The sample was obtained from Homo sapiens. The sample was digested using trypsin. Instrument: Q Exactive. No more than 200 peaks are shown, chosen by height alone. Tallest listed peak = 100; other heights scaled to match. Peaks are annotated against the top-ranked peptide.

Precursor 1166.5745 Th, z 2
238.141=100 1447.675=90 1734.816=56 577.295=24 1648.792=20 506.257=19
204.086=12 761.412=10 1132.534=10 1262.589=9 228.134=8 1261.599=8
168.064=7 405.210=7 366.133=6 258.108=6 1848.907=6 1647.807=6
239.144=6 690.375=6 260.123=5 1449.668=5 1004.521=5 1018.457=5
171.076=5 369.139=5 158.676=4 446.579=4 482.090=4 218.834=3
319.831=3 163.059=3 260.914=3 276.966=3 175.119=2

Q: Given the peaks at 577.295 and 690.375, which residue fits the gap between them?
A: Here the gap is 113.080, a match for leucine or isoleucine (L/I) with its residue mass of 113.084.

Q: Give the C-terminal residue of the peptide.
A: Arginine, symbol R.

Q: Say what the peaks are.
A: 175.119 y1, 405.210 y3, 506.257 y4, 577.295 y5, 690.375 y6, 761.412 y7, 1261.599 y11, 1447.675 y12, 1647.807 y14, 1734.816 y15, 228.134 b2, 258.108 internal QE

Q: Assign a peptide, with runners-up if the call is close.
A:
#1 VQEQLSSLWEENQALATQ[Deamidated]TR - 95%

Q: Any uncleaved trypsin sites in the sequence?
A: Zero.

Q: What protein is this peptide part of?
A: Laminin subunit alpha-5 (LAMA5, O15230), residues 2352 to 2371.

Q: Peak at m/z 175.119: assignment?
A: At m/z 175.119: y1, corresponding to the last residue (R), charge 1+.